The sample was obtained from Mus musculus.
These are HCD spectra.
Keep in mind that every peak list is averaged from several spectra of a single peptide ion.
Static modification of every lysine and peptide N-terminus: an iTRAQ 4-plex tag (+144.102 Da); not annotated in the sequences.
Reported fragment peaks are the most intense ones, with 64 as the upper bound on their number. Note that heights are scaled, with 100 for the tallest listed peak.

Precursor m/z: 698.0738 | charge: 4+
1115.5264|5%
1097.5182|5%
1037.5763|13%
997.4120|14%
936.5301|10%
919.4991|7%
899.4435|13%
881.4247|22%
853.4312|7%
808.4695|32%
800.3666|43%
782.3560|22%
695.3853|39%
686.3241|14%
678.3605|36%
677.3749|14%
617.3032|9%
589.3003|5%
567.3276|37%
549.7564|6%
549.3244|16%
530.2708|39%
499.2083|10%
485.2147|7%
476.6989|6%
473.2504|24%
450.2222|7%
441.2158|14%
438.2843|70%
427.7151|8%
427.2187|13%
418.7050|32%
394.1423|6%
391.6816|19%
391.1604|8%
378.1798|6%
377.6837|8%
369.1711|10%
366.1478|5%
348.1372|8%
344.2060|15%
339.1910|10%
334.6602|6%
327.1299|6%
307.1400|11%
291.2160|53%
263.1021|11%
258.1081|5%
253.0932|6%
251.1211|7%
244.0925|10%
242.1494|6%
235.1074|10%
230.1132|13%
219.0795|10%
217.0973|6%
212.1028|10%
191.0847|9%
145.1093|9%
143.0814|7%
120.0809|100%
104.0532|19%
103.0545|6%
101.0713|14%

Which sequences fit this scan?
* AGAEGSS(ph)NVFSMFDQTQIQEFK	highly likely, 90%
* AGAEGS(ph)SNVFSMFDQTQIQEFK	less likely, 10%

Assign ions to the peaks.
101.0713 is Q immonium; 104.0532 is M immonium; 120.0809 is F immonium; 145.1093 is intact tag; 191.0847 is internal SM-CO; 212.1028 is internal QT-H2O; 217.0973 is internal FS-H2O; 219.0795 is internal SM; 230.1132 is internal QT; 235.1074 is internal FS; 242.1494 is internal QI; 244.0925 is internal DQ; 258.1081 is internal QE; 263.1021 is internal FD; 291.2160 is y(1); 339.1910 is y(4)-H2O++; 344.2060 is b(3); 348.1372 is internal FSM-H2O; 366.1478 is internal FSM; 391.1604 is internal FDQ; 394.1423 is internal MFD; 438.2843 is y(2); 473.2504 is b(4); 530.2708 is b(5); 549.3244 is y(3)-H2O; 567.3276 is y(3); 589.3003 is a(6); 617.3032 is b(6); 677.3749 is y(4)-H2O; 678.3605 is y(4)-NH3; 686.3241 is b(7)-H3PO4; 695.3853 is y(4); 800.3666 is b(8)-H3PO4; 808.4695 is y(5); 899.4435 is b(9)-H3PO4; 919.4991 is y(6)-NH3; 936.5301 is y(6); 997.4120 is b(9); 1037.5763 is y(7)

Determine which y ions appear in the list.
y1, y2, y3, y4, y5, y6 and y7.

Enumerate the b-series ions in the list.
b3, b4, b5, b6 and b9.